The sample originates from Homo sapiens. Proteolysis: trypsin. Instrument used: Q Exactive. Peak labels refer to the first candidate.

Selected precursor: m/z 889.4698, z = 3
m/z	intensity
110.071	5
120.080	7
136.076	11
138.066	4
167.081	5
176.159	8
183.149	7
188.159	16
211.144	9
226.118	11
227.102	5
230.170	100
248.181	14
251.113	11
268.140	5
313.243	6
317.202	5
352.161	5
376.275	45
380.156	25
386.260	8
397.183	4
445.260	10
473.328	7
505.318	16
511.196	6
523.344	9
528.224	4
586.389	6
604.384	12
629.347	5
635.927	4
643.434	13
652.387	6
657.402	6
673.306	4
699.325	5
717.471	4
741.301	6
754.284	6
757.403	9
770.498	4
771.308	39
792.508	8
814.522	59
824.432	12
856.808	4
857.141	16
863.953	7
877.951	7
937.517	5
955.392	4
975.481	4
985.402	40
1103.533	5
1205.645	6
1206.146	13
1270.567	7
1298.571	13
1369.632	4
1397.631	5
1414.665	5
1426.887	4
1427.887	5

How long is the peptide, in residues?
Peptide length = 18 residues.

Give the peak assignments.
376.275 is y1 +K[+229.1629]; 505.318 is y2 +E; 604.384 is y3 +V; 717.471 is y4 +L; 814.522 is y5 +P; 586.389 is y6^2 +K[+229.1629]; 635.927 is y7^2 +V; 792.508 is y10^2 +LAE; 268.140 is b2-98; 397.183 is b3-98; 528.224 is b4-98; 771.308 is b6-98; 985.402 is b8-98; 1298.571 is b11-98; 1397.631 is b12-98; 699.325 is b12-98^2; 877.951 is b13-98^2; 856.808 is prec-98^3; 230.170 is cleaved tag

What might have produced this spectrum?
[+42.0106]-S[+79.9663]REMQDVDLAEVK[+229.1629]PLVEK[+229.1629] (near certain, 99%)

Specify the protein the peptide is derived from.
Protein NDRG1 (NDRG1, Q92597), residues 2 to 19.

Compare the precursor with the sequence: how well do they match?
Referenced to the computed m/z of 889.4674, the error is +2.7 ppm.

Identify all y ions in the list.
y1, y2, y3, y4, y5, y6, y7 and y10.